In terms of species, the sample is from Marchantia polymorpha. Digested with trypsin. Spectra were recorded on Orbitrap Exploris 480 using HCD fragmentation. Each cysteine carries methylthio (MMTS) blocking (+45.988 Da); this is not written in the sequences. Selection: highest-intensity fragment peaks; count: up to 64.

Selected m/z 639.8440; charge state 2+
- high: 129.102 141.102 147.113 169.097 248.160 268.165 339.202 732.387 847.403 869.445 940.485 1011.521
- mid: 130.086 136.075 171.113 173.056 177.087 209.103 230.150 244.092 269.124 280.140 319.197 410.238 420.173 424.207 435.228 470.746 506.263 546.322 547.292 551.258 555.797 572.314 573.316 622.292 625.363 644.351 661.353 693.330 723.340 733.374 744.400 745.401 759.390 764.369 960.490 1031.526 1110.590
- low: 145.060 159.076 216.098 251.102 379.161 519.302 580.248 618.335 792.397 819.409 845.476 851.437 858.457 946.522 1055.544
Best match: (+26.02)-AAVAAHADNLATK 90%
Calculated monoisotopic mass: 1277.6728 Da; Precursor mass error: +0.5 ppm; Matched intensity: 75%; Bonds covered: 11 of 12; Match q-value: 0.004; Species: Marchantia polymorpha; Order not shown by the fragments: A1-A2
Fragment assignments: y1 = 147.113, y2 = 248.160, y3 = 319.197, y5 = 546.322, y6 = 661.353, y7 = 732.387, y8 = 869.445, y8^2 = 435.228, y9 = 940.485, y9^2 = 470.746, y10 = 1011.521, y10^2 = 506.263, y11 = 1110.590, y11^2 = 555.797, b2 = 169.097, b3 = 268.165, b4 = 339.202, b5 = 410.238, b7 = 618.335, b9 = 847.403, b9^2 = 424.207, b10 = 960.490, b11 = 1031.526, y1-H2O = 129.102, y1-NH3 = 130.086, y2-H2O = 230.150, y8-H2O = 851.437, a2 = 141.102, a9 = 819.409, internal AV = 171.113, internal AH = 209.103, internal AAH = 280.140